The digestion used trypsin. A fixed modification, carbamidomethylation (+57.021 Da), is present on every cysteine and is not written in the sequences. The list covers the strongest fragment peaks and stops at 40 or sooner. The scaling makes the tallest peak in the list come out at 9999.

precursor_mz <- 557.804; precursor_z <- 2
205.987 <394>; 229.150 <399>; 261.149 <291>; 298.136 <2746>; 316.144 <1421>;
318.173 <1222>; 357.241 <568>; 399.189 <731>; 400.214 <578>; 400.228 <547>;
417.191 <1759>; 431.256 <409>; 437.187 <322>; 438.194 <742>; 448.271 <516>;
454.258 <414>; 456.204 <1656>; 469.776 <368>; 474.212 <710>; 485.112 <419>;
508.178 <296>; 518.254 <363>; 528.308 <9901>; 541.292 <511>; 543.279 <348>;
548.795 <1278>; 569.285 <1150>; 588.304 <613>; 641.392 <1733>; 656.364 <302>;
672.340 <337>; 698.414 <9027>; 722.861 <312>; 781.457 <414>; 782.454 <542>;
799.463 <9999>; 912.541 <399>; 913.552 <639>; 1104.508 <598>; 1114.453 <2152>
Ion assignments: y9 = 799.46, y6 = 528.31, y8 = 698.41, b3-H2O = 298.14, b4 = 417.19, y7 = 641.39, b5-H2O = 456.20, b3 = 316.14, parent-H2O²⁺ = 548.80, y4 = 318.17, b6-H2O = 569.29, b5 = 474.21, y9²⁺ = 400.23, y9-H2O = 781.46, y5 = 431.26, y10 = 912.54, y3 = 261.15
Potential peptides:
1) N(deam)SLTGLPIGGGK (0.99)
Modifications: deamidation on N1
Calculated mass: 1113.6030 Da
Cleavages seen: 8 of 11
Observed mass: 1113.593 Da
Residues the ladder does not order: N1-S2, G10-K12